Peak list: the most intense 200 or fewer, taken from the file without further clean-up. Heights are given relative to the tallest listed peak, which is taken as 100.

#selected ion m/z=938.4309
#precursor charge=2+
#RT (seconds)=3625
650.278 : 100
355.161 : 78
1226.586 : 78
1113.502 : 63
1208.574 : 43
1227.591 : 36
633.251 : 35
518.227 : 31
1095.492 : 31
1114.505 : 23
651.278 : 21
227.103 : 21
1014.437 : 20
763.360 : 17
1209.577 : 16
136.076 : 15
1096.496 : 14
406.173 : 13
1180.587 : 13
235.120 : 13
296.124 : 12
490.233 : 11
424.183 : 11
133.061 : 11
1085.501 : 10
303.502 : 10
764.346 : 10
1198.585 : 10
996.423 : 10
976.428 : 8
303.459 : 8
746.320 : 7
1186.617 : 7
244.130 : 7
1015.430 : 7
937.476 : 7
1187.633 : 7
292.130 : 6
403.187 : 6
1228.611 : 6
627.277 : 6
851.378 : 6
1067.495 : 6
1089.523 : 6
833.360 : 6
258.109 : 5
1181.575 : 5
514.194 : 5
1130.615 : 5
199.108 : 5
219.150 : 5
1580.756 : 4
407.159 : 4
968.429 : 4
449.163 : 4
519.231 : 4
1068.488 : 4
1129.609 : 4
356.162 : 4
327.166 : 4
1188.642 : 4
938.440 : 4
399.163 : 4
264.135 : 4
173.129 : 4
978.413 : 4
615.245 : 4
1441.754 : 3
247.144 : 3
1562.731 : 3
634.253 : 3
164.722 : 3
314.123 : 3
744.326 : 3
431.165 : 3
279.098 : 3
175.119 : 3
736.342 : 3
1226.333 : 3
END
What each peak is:
133.061 y1 +N
296.124 y2 +Y
424.183 y3 +Q
650.278 y5 +PE
763.360 y6 +I
235.120 b2 +HP
764.346 b6
851.378 b7 +S
1014.437 b8 +Y
1113.502 b9 +V
1226.586 b10 +I
1580.756 b13 +PEQ
279.098 y2-NH3
406.173 y3-H2O
407.159 y3-NH3
403.187 b3-H2O
633.251 b5-H2O
746.320 b6-H2O
833.360 b7-H2O
996.423 b8-H2O
1095.492 b9-H2O
1208.574 b10-H2O
1562.731 b13-H2O
736.342 a6
1085.501 a9
1198.585 a10
199.108 int. PE-CO
227.103 int. PE
258.109 int. EQ
264.135 int. QY-CO
292.130 int. QY
355.161 int. PEQ
514.194 int. PWDD
518.227 int. PEQY
627.277 int. PWDDI
136.076 imm(Y)
356.162 int. PEQ isotope
519.231 int. PEQY isotope
634.253 b5-H2O isotope
651.278 y5 isotope
1096.496 b9-H2O isotope
1114.505 b9 isotope
1209.577 b10-H2O isotope
1227.591 b10 isotope
ID: HPWDDISYVIPEQYN (confident, 99%)
Formula: C87H118N20O27; Precursor error: -0.2 ppm; Observed mass: 1874.847 Da; Residues the ladder does not order: H1-P2, W3-I6, P11-E12

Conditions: Sample species: Drosophila melanogaster. Recorded for this sample: material: cultured cells; medium: Schneider's Drosophila medium; time: 48 h. Cleaved with trypsin. Instrument used: Q Exactive HF. Fragmentation used: HCD.